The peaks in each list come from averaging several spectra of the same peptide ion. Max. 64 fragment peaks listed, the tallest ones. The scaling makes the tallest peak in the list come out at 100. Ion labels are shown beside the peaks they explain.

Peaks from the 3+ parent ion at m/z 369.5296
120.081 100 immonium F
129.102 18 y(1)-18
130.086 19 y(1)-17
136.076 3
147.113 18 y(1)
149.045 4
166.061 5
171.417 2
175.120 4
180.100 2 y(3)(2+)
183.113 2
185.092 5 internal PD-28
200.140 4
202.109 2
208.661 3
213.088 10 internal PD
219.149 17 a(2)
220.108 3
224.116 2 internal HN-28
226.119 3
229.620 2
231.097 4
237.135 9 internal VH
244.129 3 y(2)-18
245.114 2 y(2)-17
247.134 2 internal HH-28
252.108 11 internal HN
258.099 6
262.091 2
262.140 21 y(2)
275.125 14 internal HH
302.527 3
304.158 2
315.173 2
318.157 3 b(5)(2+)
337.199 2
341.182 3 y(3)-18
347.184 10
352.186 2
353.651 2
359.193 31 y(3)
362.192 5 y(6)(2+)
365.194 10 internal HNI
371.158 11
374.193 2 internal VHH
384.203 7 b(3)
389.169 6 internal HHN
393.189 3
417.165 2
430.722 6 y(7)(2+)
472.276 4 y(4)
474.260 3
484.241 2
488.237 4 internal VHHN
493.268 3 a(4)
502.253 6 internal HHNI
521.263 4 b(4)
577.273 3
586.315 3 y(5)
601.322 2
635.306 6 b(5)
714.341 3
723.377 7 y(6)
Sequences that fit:
1. FVHHNIPDK [99%]
PTMs: none; Molecular formula: C51H75N15O13; Calculated monoisotopic mass: 1105.5669 Da; Backbone bonds with an ion: 7 of 8; Source protein: Formate dehydrogenase, nitrate-inducible, cytochrome b556(Fdn) subunit (fdnI, P0AEK7); Location: 75-83; Species: Escherichia coli

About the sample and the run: Taxonomy: Escherichia coli. Fragmentation = HCD.